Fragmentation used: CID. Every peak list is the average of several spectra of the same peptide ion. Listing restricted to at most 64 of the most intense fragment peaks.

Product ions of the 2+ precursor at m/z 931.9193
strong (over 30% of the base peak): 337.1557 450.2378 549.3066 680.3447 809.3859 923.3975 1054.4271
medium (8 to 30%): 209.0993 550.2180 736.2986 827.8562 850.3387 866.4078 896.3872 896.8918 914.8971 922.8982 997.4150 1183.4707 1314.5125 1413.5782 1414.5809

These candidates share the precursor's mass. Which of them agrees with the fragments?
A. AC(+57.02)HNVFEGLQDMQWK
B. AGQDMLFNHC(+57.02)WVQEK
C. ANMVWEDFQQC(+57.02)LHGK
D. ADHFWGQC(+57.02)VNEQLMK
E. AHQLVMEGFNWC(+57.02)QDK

Option: E; peptide: AHQLVMEGFNWC(+57.02)QDK. Matched ions (b and y): 1 for A, 1 for B, 1 for C, 1 for D and 17 for E.

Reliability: near certain, 99%
Fragment assignments:
ion	m/z
b(2)	209.10
b(3)	337.16
b(4)	450.24
b(5)	549.31
y(4)	550.22
b(6)	680.34
y(5)	736.30
b(7)	809.39
y(13)²⁺	827.86
y(6)	850.34
b(8)	866.41
y(14)²⁺	896.39
y(14)²⁺ 13C	896.89
p-H2O²⁺	922.90
p-NH3²⁺	923.40
y(7)	997.42
y(8)	1054.43
y(9)	1183.47
y(10)	1314.51
y(11)	1413.58
y(11) 13C	1414.58